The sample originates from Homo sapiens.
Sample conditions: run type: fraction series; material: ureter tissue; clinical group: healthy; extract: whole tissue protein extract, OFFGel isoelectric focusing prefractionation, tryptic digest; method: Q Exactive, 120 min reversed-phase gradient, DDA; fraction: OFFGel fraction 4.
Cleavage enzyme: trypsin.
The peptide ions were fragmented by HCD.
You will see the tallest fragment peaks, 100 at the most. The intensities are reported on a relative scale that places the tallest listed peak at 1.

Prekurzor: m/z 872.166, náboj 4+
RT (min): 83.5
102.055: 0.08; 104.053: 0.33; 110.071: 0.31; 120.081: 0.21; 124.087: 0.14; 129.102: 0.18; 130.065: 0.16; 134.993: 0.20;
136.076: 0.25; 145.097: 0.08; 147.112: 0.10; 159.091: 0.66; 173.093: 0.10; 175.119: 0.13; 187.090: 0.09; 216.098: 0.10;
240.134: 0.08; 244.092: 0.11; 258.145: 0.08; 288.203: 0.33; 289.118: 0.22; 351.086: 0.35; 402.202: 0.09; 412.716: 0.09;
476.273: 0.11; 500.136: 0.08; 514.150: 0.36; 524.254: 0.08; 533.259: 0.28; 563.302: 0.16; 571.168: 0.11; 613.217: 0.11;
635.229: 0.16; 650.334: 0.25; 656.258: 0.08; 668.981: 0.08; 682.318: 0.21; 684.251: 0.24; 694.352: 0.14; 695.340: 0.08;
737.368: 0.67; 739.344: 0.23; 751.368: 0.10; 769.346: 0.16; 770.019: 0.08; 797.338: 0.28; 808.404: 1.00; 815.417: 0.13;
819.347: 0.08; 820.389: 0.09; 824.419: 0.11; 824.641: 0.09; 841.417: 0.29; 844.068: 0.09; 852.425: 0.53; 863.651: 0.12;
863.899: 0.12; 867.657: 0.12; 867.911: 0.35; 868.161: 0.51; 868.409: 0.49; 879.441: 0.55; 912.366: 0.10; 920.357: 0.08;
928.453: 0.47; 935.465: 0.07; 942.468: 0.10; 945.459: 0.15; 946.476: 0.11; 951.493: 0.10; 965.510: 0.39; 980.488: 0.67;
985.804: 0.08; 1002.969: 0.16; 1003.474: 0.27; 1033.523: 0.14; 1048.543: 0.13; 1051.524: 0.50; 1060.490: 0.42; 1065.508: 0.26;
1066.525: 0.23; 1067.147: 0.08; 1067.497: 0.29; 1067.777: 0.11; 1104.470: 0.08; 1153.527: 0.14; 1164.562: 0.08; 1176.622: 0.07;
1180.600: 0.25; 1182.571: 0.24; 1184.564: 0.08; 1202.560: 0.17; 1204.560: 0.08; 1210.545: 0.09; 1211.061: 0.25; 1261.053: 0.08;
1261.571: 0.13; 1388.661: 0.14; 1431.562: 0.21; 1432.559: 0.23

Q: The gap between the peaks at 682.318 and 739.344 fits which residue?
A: Gap: 57.026 | Match: glycine (G) | Residue mass: 57.021

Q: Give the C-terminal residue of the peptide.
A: That is arginine (R).

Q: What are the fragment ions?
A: 159.091 -> immonium W, 852.425 -> b7, 868.161 -> precursor-NH3 4+ iso1, 868.409 -> precursor-NH3 4+ iso2, 928.453 -> y7, 1060.490 -> y16 2+, 965.510 -> b8, 867.911 -> precursor-NH3 4+, 104.053 -> immonium M, 288.203 -> y2, 110.071 -> immonium H, 841.417 -> y6, 533.259 -> y8 2+, 1003.474 -> y15 2+ iso1, 1065.508 -> y8, 1211.061 -> b19 2+, 1180.600 -> b10, 136.076 -> immonium Y, 739.344 -> b6, 682.318 -> b5, 120.081 -> immonium F, 1202.560 -> y9, 1002.969 -> y15 2+, 769.346 -> y17 3+, 945.459 -> y14 2+, 1388.661 -> y10, 694.352 -> y5, 1153.527 -> y17 2+, 175.119 -> y1, 815.417 -> y12 2+, 1048.543 -> b9-H2O, 867.657 -> precursor-H2O 4+, 244.092 -> internal-NE, 751.368 -> y11 2+, 216.098 -> internal-TN, 1210.545 -> y18 2+, 240.134 -> internal-EK-H2O, 258.145 -> internal-EK, 668.981 -> y15 3+, 102.055 -> immonium E, 1184.564 -> y9-H2O, 524.254 -> y8-H2O 2+

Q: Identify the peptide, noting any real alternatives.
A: (+42.01)-YPIEHGIITNWDDMEKIWHHSFYNELR
How sure: 0.99
Not ruled out: none found

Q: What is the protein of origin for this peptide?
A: Actin, aortic smooth muscle (ACTA2, P62736), residues 71 to 97; the same sequence is also encoded elsewhere (other genes: 1).

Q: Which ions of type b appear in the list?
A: b5, b6, b7, b8, b10 and b19.